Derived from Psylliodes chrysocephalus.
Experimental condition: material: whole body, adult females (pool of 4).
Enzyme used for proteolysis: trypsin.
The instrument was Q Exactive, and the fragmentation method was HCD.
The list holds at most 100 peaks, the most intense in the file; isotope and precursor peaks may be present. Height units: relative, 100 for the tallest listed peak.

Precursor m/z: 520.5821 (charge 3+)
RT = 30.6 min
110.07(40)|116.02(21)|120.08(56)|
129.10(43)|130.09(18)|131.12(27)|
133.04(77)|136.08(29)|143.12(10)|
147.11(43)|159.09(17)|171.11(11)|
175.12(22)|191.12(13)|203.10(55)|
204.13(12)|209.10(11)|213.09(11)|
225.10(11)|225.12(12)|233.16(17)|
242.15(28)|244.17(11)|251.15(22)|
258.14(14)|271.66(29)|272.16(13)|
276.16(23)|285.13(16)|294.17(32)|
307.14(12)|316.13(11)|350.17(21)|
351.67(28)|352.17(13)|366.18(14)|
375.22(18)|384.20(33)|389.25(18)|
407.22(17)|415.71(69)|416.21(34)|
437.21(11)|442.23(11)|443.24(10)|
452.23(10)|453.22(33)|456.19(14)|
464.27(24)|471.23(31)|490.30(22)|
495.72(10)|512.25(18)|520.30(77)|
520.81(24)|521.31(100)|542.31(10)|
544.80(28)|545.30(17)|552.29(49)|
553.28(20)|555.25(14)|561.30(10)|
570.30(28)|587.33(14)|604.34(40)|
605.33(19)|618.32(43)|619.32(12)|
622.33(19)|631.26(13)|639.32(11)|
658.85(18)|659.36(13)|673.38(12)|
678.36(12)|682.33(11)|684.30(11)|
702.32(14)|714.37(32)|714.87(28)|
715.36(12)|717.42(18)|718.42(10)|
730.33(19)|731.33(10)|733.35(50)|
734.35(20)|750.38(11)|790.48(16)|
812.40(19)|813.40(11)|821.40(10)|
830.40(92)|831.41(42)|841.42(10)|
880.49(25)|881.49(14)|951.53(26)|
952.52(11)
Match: VFHSVC[+57.0215]PN[+0.9840]GWVEK (confident, 99%)
Calculated mass: 1558.7238 Da; Precursor error: +0.4 ppm; Source protein: Cytochrome c oxidase subunit (PSYICH_LOCUS486, A0A9P0G7T2); Protein positions: 54-66; Order taken from the database: V1-H3
Labelled peaks:
| m/z | ion |
|---|---|
| 830.40 | y7+ |
| 133.04 | immonium C(cam) |
| 415.71 | y7++ |
| 120.08 | immonium F |
| 733.35 | y6+ |
| 552.29 | b5-H2O+ |
| 618.32 | y5+ |
| 129.10 | y1-H2O+ |
| 147.11 | y1+ |
| 831.41 | y7+ iso1 |
| 110.07 | immonium H |
| 416.21 | y7++ iso1 |
| 453.22 | b4-H2O+ |
| 384.20 | b3+ |
| 471.23 | b4+ |
| 570.30 | b5+ |
| 276.16 | y2+ |
| 734.35 | y6+ iso1 |
| 812.40 | y7-H2O+ |
| 730.33 | b6+ |
| 375.22 | y3+ |
| 130.09 | y1-NH3+ |
| 159.09 | immonium W |
| 555.25 | int PN[+0.9840]GWV |
| 456.19 | int PN[+0.9840]GW |
| 619.32 | y5+ iso1 |
| 684.30 | int PN[+0.9840]GWVE |
| 813.40 | y7-H2O+ iso1 |
| 443.24 | a4+ |
| 542.31 | a5+ |
| 561.30 | y4+ |
| 731.33 | b6+ iso1 |
| 495.72 | y8++ |